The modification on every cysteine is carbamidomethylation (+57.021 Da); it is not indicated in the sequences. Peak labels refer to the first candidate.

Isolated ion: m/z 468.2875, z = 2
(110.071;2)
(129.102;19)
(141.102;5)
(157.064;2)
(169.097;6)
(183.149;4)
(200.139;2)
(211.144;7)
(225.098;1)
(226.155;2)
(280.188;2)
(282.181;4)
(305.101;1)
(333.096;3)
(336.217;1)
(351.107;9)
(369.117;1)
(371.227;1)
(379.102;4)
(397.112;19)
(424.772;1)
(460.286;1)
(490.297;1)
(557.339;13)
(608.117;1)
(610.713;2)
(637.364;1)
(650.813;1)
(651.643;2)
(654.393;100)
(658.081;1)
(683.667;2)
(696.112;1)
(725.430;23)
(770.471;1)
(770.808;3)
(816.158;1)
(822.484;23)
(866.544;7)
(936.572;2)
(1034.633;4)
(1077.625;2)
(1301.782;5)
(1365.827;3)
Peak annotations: y(4) = 460.29, y(5) = 557.34, y(6) = 654.39, y(7) = 725.43, y(8) = 822.48, b(2) = 211.14, b(3) = 282.18, y(6)-NH3 = 637.36, a(2) = 183.15, internal PA-CO = 141.10, internal PA = 169.10
Candidate sequences:
1. LPAPPARTL (confidence 0.99)
Molecular formula: C43H74N12O11
Error: +0.5 ppm
Measured neutral mass: 934.560 Da

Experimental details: Sample: Homo sapiens. The peptides went into the measurement without being digested by a protease. Recorded on Orbitrap Fusion Lumos.